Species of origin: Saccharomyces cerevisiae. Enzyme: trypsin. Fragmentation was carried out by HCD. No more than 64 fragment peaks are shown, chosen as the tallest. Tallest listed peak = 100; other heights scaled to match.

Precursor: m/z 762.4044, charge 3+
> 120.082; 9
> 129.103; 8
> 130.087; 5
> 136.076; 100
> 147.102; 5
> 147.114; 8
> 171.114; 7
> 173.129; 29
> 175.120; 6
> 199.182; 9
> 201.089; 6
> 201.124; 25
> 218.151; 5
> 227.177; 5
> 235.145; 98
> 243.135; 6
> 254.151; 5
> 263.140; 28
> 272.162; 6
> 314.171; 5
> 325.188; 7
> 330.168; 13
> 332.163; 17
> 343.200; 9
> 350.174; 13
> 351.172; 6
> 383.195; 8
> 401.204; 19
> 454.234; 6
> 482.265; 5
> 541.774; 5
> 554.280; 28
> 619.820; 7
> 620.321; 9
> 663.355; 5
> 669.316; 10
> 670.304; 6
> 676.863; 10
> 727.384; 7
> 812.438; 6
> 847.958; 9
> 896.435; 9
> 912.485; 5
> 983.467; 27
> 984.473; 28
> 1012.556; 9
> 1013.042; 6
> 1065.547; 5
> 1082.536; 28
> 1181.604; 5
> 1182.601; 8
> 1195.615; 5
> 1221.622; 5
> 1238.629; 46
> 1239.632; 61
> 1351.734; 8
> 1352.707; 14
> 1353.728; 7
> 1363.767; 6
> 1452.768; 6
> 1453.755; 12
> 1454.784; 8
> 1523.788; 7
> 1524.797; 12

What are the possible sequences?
{"YVSLEAVATIGVVSNIDHQNR": 0.99}

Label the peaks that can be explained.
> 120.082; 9 ?
> 129.103; 8 ?
> 130.087; 5 ?
> 136.076; 100 immonium Y
> 147.102; 5 ?
> 147.114; 8 ?
> 171.114; 7 int AV
> 173.129; 29 int SL-CO
> 175.120; 6 y1
> 199.182; 9 ?
> 201.089; 6 int EA
> 201.124; 25 int SL
> 218.151; 5 ?
> 227.177; 5 ?
> 235.145; 98 a2
> 243.135; 6 int LE
> 254.151; 5 int VAT-H2O
> 263.140; 28 b2
> 272.162; 6 int VAT
> 314.171; 5 int LEA
> 325.188; 7 ?
> 330.168; 13 int SLE
> 332.163; 17 b3-H2O
> 343.200; 9 int AVAT
> 350.174; 13 b3
> 351.172; 6 ?
> 383.195; 8 ?
> 401.204; 19 int SLEA
> 454.234; 6 ?
> 482.265; 5 ?
> 541.774; 5 y9^2
> 554.280; 28 y4
> 619.820; 7 y11^2
> 620.321; 9 y11^2 isotope
> 663.355; 5 ?
> 669.316; 10 y5
> 670.304; 6 ?
> 676.863; 10 ?
> 727.384; 7 ?
> 812.438; 6 ?
> 847.958; 9 ?
> 896.435; 9 y7
> 912.485; 5 ?
> 983.467; 27 y8
> 984.473; 28 y8 isotope
> 1012.556; 9 ?
> 1013.042; 6 ?
> 1065.547; 5 ?
> 1082.536; 28 y9
> 1181.604; 5 y10
> 1182.601; 8 ?
> 1195.615; 5 ?
> 1221.622; 5 ?
> 1238.629; 46 y11
> 1239.632; 61 y11 isotope
> 1351.734; 8 y12
> 1352.707; 14 ?
> 1353.728; 7 ?
> 1363.767; 6 ?
> 1452.768; 6 y13
> 1453.755; 12 ?
> 1454.784; 8 ?
> 1523.788; 7 y14
> 1524.797; 12 y14 isotope

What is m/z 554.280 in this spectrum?
Peak m/z 554.280 -> y4: the last 4 residues (HQNR), charge 1+.

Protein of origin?
Large ribosomal subunit protein uL2m (RML2, P32611), residues 296 to 316.